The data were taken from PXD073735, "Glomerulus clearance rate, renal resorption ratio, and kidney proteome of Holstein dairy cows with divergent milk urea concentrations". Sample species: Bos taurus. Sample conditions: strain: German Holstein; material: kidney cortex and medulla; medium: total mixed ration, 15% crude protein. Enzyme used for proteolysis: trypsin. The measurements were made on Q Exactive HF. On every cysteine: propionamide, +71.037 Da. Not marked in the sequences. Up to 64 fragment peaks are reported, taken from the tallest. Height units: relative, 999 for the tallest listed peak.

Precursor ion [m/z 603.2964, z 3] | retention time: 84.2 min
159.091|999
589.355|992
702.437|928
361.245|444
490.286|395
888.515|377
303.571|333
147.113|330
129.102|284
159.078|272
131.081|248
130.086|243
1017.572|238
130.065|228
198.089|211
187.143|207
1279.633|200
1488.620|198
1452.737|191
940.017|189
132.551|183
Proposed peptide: GTGLDEAM(ox)EWLVETLK
Probability correct: 99%
Monoisotopic mass: 1806.8710 Da; Bonds covered: 8 of 15; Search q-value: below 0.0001; Protein's organism: Bos taurus; Observed mass: 1806.867 Da
Ions assigned:
159.091|999 <W immonium>
589.355|992 <y(5)>
702.437|928 <y(6)>
361.245|444 <y(3)>
490.286|395 <y(4)>
888.515|377 <y(7)>
303.571|333 <?>
147.113|330 <y(1)>
129.102|284 <y(1)-H2O>
159.078|272 <b(2)>
131.081|248 <a(2)>
130.086|243 <y(1)-NH3>
1017.572|238 <y(8)>
130.065|228 <?>
198.089|211 <b(3)-H2O>
187.143|207 <?>
1279.633|200 <?>
1488.620|198 <?>
1452.737|191 <?>
940.017|189 <?>
132.551|183 <?>